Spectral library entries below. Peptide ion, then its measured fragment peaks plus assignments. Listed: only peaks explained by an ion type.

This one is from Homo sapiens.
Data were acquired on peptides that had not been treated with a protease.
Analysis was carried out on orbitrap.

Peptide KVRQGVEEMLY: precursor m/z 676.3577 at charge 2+
- (102.055,60) "E immonium"
- (104.053,219) "M immonium"
- (136.076,292) "Y immonium"
- (182.082,321) "y1"
- (217.138,91) "internal ML-CO"
- (233.096,14) "internal EM-CO"
- (245.131,66) "internal ML"
- (259.094,28) "internal EE"
- (261.090,19) "internal EM"
- (295.166,243) "y2"
- (384.273,32) "b3"
- (390.133,19) "internal EEM"
- (399.231,23) "b7^2"
- (455.249,22) "b8-NH3^2"
- (569.356,24) "b5"
- (640.430,18) "a6"
- (668.421,34) "b6"
- (797.463,145) "b7"
- (926.509,697) "b8"
- (1029.556,196) "a9"
- (1040.532,41) "b9-NH3"
- (1057.545,1000) "b9"
- (1124.549,26) "y9"
- (1142.645,354) "a10"
- (1170.627,254) "b10"
Estimated confidence: secure

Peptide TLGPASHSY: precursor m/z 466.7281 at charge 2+
- (70.066,128) "P immonium"
- (74.061,102) "a1"
- (86.097,176) "L/I immonium"
- (110.071,52) "H immonium"
- (127.086,44) "internal GP-CO"
- (136.076,168) "Y immonium"
- (155.081,31) "internal GP"
- (171.113,25) "internal LG"
- (182.081,118) "y1"
- (187.144,1000) "a2"
- (215.139,186) "b2"
- (225.098,57) "internal SH"
- (272.159,57) "b3"
- (388.161,28) "y3-H2O"
- (406.172,97) "y3"
- (475.193,28) "y4-H2O"
- (493.200,57) "y4"
- (564.238,74) "y5"
- (661.293,190) "y6"
- (700.295,69) "y7-H2O"
- (718.312,373) "y7"
Estimated confidence: secure

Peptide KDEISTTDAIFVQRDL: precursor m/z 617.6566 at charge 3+
- (217.083,24) "internal TD"
- (219.150,130) "internal FV-CO"
- (226.117,12) "b2-H2O"
- (228.134,13) "internal VQ"
- (244.129,21) "b2"
- (247.146,15) "internal FV"
- (261.161,11) "internal IF"
- (373.175,11) "b3"
- (400.195,13) "internal QRD"
- (403.232,79) "y3"
- (486.255,78) "b4"
- (513.280,33) "y4-H2O"
- (514.266,42) "y4-NH3"
- (531.290,427) "y4"
- (555.273,14) "b5-H2O"
- (573.289,34) "b5"
- (630.358,498) "y5"
- (656.332,21) "b6-H2O"
- (674.338,24) "b6"
- (757.371,17) "b7-H2O"
- (760.401,22) "y6-NH3"
- (777.426,1000) "y6"
- (872.407,18) "b8-H2O"
- (933.457,17) "a9"
- (943.428,39) "b9-H2O"
- (961.441,332) "b9"
- (1056.520,15) "b10-H2O"
- (1074.536,94) "b10"
- (1221.609,20) "b11"
- (1850.953,514) "prec"
Estimated confidence: secure

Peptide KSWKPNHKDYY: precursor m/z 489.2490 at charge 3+
- (110.072,442) "H immonium"
- (136.076,1000) "Y immonium"
- (159.092,106) "W immonium"
- (182.082,558) "y1"
- (199.108,57) "b2-NH3"
- (345.144,72) "y2"
- (349.163,60) "internal PNH"
- (402.217,29) "b3"
- (477.255,76) "internal KPNH"
- (495.233,72) "internal NHKD"
- (532.761,56) "y8^2"
- (571.232,315) "y4-NH3"
- (588.271,92) "y4"
- (592.282,101) "internal PNHKD"
- (725.327,95) "y5"
- (755.349,187) "internal PNHKDY"
- (918.397,95) "y7-H2O"
- (936.425,494) "y7"
- (1064.509,65) "y8"
- (1337.633,231) "y10"
Estimated confidence: secure

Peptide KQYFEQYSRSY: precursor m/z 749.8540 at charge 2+
- (120.081,87) "F immonium"
- (136.076,84) "Y immonium"
- (182.081,50) "y1"
- (239.151,160) "b2-H2O"
- (240.134,158) "b2-NH3"
- (257.161,98) "b2"
- (264.136,39) "internal QY-CO"
- (269.114,12) "y2"
- (292.131,47) "internal QY"
- (402.215,39) "b3-H2O"
- (403.201,17) "b3-NH3"
- (420.224,56) "b3"
- (425.212,12) "y3"
- (512.247,75) "y4"
- (567.292,15) "b4"
- (568.241,14) "internal QYFE"
- (675.310,121) "y5"
- (696.328,14) "b5"
- (786.342,23) "y6-NH3"
- (803.367,224) "y6"
- (932.415,233) "y7"
- (1079.478,465) "y8"
- (1242.546,1000) "y9"
- (1352.582,22) "y10-H2O"
- (1353.581,108) "y10-NH3"
- (1370.606,382) "y10"
Estimated confidence: secure

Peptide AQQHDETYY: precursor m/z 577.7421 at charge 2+
- (84.044,47) "E-H2O immonium"
- (101.071,56) "Q immonium"
- (102.055,15) "E immonium"
- (110.072,95) "H immonium"
- (136.076,1000) "Y immonium"
- (182.081,377) "y1"
- (200.102,46) "b2"
- (253.091,15) "internal HD"
- (266.124,23) "internal QH"
- (345.145,73) "y2"
- (414.172,17) "y6^2"
- (580.249,85) "b5"
- (709.286,84) "b6"
- (792.327,302) "b7-H2O"
- (810.337,183) "b7"
- (955.389,59) "y7"
- (973.411,22) "b8"
Estimated confidence: secure